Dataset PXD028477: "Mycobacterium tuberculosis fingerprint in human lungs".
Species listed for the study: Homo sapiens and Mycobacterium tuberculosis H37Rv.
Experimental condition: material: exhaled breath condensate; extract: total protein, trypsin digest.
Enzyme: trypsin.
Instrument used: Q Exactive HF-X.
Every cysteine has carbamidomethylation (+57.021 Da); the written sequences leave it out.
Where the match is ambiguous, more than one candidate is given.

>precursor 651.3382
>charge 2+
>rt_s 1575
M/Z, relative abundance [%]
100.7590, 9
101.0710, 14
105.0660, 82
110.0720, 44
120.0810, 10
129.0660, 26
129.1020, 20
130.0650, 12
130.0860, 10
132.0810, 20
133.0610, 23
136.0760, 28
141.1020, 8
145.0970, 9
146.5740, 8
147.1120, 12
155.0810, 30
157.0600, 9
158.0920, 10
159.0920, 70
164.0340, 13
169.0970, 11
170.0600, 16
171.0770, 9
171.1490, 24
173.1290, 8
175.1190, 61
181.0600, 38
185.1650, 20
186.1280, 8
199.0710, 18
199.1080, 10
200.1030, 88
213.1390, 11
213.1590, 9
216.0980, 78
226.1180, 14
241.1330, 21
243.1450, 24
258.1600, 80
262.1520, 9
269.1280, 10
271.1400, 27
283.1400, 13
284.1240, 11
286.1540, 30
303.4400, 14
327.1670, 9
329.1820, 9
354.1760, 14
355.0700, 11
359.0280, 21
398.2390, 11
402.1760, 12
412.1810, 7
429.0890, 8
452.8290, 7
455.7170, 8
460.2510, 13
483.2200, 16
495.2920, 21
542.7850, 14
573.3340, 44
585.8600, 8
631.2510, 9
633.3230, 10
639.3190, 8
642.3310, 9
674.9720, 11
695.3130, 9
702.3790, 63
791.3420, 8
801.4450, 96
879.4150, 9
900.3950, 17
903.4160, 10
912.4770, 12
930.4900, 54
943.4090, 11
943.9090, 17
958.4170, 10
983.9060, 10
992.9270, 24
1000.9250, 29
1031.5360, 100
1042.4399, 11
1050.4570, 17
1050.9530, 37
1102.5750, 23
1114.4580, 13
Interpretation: AGAATEVELK[+27.9949]ER
ID confidence: high
Modifications: formylation on K10
Formula: C54H92N16O21
Monoisotopic mass: 1300.6623 Da
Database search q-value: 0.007
Protein match: Chaperonin GroEL 2 (groEL2, P9WPE7)
Location: 379-390
Taxon: Mycobacterium tuberculosis
Neutral mass: 1300.662 Da
Order not fixed by the main ion series: A1-G2, K10-E11
Annotation: 175.1190 -> y1, 460.2510 -> y3, 573.3340 -> y4, 702.3790 -> y5, 801.4450 -> y6, 930.4900 -> y7, 1031.5360 -> y8, 1102.5750 -> y9, 129.0660 -> b2, 200.1030 -> b3, 271.1400 -> b4, 158.0920 -> y1-17, 286.1540 -> y2-18, 912.4770 -> y7-18, 542.7850 -> y9-18^2, 354.1760 -> b5-18, 483.2200 -> b6-18, 101.0710 -> a2, 243.1450 -> a4, 642.3310 -> precursor-18^2